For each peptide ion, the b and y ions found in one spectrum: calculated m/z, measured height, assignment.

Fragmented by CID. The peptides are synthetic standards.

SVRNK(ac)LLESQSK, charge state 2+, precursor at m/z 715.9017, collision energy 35
1284.691|19 = b11
1197.659|39 = b10
1088.595|8 = y9
1069.600|20 = b9
982.568|100 = b8
974.552|4 = y8
853.525|53 = b7
804.446|13 = y7
740.441|33 = b6
691.362|27 = y6
672.386|5 = y11++
642.849|7 = b11++
627.357|18 = b5
622.852|10 = y10++
599.333|5 = b10++
578.278|29 = y5
544.801|4 = y9++
535.304|3 = b9++
491.788|6 = b8++
487.779|3 = y8++
457.252|6 = b4
449.235|64 = y4
427.266|2 = b7++
370.724|2 = b6++
362.203|4 = y3
346.185|2 = y6++
343.209|8 = b3
234.145|13 = y2

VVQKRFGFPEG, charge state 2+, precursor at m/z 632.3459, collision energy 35
1065.548|22 = y9
962.557|100 = b8
937.489|26 = y8
815.489|14 = b7
809.394|22 = y7
758.467|7 = b6
653.293|4 = y6
611.399|14 = b5
594.830|48 = b10++
582.812|34 = y10++
533.277|34 = y9++
530.309|15 = b9++
506.225|1 = y5
481.782|4 = b8++
469.248|2 = y8++
455.298|1 = b4
449.203|10 = y4
408.248|2 = b7++
327.203|5 = b3
302.135|54 = y3
199.144|9 = b2

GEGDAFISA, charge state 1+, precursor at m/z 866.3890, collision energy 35
809.368|5 = y8
777.341|76 = b8
690.309|100 = b7
680.325|16 = y7
623.304|4 = y6
577.225|31 = b6
508.277|4 = y5
437.239|7 = y4
430.157|5 = b5
359.120|9 = b4

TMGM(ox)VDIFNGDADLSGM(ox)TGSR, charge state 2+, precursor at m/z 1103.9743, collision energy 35
1974.853|1 = y19
1888.776|4 = b18
1787.729|5 = b17
1770.796|10 = y17
1671.728|35 = y16
1583.672|7 = b15
1556.701|27 = y15
1496.640|10 = b14
1443.617|100 = y14
1383.556|17 = b13
1296.548|64 = y13
1268.529|7 = b12
1197.491|13 = b11
1182.505|60 = y12
1125.484|14 = y11
1082.464|10 = b10
1053.450|7 = y20++
1025.443|15 = b9
1010.457|34 = y10
987.930|27 = y19++
959.419|4 = y18++
939.420|33 = y9
911.400|18 = b8
885.902|3 = y17++
836.368|1 = y16++
824.393|34 = y8
778.854|1 = y15++
764.332|22 = b7
722.312|2 = y14++
711.309|42 = y7
651.248|11 = b6
624.277|20 = y6
567.255|5 = y5
563.246|2 = y11++
536.221|6 = b5
505.732|1 = y10++
437.152|4 = b4
420.220|8 = y4
319.172|2 = y3

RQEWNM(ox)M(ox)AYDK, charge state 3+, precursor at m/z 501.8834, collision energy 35
904.354|10 = y7
861.367|1 = b6
790.311|31 = y6
714.332|22 = b5
679.269|40 = b10++
643.276|40 = y5
621.755|28 = b9++
610.242|3 = y9++
600.289|22 = b4
545.720|30 = y8++
540.224|28 = b8++
496.240|100 = y4
452.681|33 = y7++
431.187|61 = b6++
425.203|42 = y3
414.210|54 = b3
395.659|34 = y6++
357.670|18 = b5++
322.141|12 = y5++
300.648|31 = b4++
285.167|13 = b2
262.140|37 = y2
213.105|3 = y3++
147.113|4 = y1

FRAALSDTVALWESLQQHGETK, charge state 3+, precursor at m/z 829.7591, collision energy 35
1660.869|4 = b15
1547.785|3 = b14
1526.760|4 = y13
1460.753|4 = b13
1455.723|6 = y12
1342.639|28 = y11
1331.711|30 = b12
1171.082|24 = b21++
1156.559|61 = y10
1145.631|81 = b11
1120.558|75 = b20++
1092.550|18 = y20++
1057.032|21 = y19++
1056.037|13 = b19++
1032.547|46 = b10
1027.517|84 = y9
1021.513|15 = y18++
964.971|10 = y17++
961.510|24 = b9
958.997|22 = b17++
940.485|24 = y8
921.455|13 = y16++
894.968|6 = b16++
863.942|15 = y15++
862.442|21 = b8
813.418|30 = y14++
774.396|24 = b14++
763.884|63 = y13++
761.394|24 = b7
730.880|42 = b13++
728.365|30 = y12++
699.342|43 = y6
671.823|19 = y11++
666.359|100 = b12++
646.367|10 = b6
578.783|30 = y10++
573.319|9 = b11++
571.283|27 = y5
559.335|15 = b5
516.777|9 = b10++
514.262|25 = y9++
481.259|6 = b9++
470.746|7 = y8++
446.251|6 = b4
434.225|12 = y4
431.725|10 = b8++
414.204|3 = y7++
377.203|1 = y3
375.214|6 = b3
323.687|3 = b6++
304.177|4 = b2
286.145|3 = y5++
248.160|4 = y2